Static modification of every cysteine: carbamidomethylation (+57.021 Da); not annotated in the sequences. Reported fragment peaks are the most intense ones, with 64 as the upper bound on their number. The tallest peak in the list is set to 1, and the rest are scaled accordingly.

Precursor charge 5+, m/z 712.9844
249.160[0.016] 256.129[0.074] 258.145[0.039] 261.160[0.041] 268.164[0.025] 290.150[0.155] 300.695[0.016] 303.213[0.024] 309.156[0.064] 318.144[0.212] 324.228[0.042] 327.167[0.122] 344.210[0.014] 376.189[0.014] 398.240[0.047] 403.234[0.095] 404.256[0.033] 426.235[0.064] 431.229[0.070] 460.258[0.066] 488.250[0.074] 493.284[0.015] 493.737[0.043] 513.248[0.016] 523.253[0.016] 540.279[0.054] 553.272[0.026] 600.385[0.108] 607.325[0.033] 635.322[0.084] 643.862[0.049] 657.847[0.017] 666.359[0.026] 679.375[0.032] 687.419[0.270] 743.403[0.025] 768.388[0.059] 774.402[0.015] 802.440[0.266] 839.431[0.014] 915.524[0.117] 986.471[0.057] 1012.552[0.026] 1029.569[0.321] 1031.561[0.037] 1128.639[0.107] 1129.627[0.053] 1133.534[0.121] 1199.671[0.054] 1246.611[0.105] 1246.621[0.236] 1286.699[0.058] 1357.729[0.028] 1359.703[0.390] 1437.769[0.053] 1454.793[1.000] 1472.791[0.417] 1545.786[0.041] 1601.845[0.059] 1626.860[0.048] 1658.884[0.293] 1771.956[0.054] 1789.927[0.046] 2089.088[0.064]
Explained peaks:
y2 +KR: 303.213
y3 +T: 404.256
y5 +PV: 600.385
y5 2+: 300.695
y6 +S: 687.419
y6 2+: 344.210
y7 +D: 802.440
y8 +L: 915.524
y9 +N: 1029.569
y10 +V: 1128.639
y11 +A: 1199.671
y12 +S: 1286.699
y12 2+: 643.862
y13 +A: 1357.729
y13 2+: 679.375
y14 +P: 1454.793
y15 +F: 1601.845
y16 +G: 1658.884
y17 +I: 1771.956
y20 +PGY: 2089.088
b5: 493.284
b9: 986.471
b9 2+: 493.737
b10 +F: 1133.534
b11 +L: 1246.621
b12 +L: 1359.703
b13 +L: 1472.791
b15 +PG: 1626.860
b16 +Y: 1789.927
y9-NH3: 1012.552
int PAS: 256.129
int SAV: 258.145
int FL: 261.160
int LPG: 268.164
int PGY: 318.144
int LLP: 324.228
int PASA: 327.167
int DFL: 376.189
int AVNL: 398.240
int PASAV: 426.235
int LPGY: 431.229
int PGYIG: 488.250
int PASAVN: 540.279
Proposed sequence: KHGGLTYNDFLLLPGYIGFPASAVNLDSPVTKR
Match probability: 99%
Monoisotopic mass: 3559.8827 Da; Precursor mass error: +0.8 ppm; Explained intensity: 84%; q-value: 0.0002; From protein: Inosine-5'-monophosphate dehydrogenase (BJF96_g4353, A0A444S9X2); Organism: Verticillium dahliae; Precursor neutral mass: 3559.886 Da

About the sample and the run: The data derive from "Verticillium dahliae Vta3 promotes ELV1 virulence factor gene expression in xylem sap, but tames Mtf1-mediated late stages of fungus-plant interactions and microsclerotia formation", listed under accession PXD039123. The biological material was derived from Verticillium dahliae JR2. Sample details: strain: JR2; material: mycelium; medium: potato dextrose medium; time: 5 days growth; extract: GFP-Trap pull-down eluate. The protease used was trypsin. Mass spectrometer: Q Exactive HF. Charge deconvolution was applied to those fragments whose charge was readable.